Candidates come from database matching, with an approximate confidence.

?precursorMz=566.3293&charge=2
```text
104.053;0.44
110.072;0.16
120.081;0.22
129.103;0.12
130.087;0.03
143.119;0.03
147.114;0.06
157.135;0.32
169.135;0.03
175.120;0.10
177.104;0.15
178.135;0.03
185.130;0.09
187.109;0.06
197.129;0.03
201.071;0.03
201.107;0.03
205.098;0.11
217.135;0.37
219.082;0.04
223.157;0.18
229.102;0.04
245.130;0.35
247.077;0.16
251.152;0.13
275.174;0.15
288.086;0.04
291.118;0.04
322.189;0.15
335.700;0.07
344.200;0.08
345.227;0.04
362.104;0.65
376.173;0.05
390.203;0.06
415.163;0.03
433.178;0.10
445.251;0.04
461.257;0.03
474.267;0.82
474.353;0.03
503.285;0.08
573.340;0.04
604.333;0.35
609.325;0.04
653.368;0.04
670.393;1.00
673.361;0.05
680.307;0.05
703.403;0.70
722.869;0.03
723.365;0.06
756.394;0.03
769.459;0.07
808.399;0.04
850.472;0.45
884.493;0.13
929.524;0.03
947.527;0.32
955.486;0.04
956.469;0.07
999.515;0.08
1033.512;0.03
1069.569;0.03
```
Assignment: ALPFVTIDGAK, confident
Mods: none; Formula: C53H86N12O15; Share of listed intensity explained: 42%; Protein: Ribonuclease R (rnr, A0A4P6HIZ6)
Labelled peaks: {"imm. F": 120.081, "y1-H2O": 129.103, "y1-NH3": 130.087, "y1": 147.114, "a2": 157.135, "b2": 185.130, "y3": 275.174, "int PFV": 344.200, "y4": 390.203, "int PFVT": 445.251, "y9++": 474.267, "y5": 503.285, "y6": 604.333, "int PFVTID": 673.361, "y7": 703.403, "y8": 850.472, "y9-H2O": 929.524, "y9": 947.527}

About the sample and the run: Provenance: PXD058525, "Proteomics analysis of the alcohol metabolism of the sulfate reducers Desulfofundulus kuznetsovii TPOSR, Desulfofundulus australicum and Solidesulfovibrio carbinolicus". Recorded for this sample: material: cells; genotype: wild type; treatment: electron donor: ethanol; dose: 20 mM; medium: sulfate basal medium with cobalt and vitamin B12; time: mid-exponential phase. enzyme=trypsin. Acquired on Orbitrap Exploris 480 with HCD.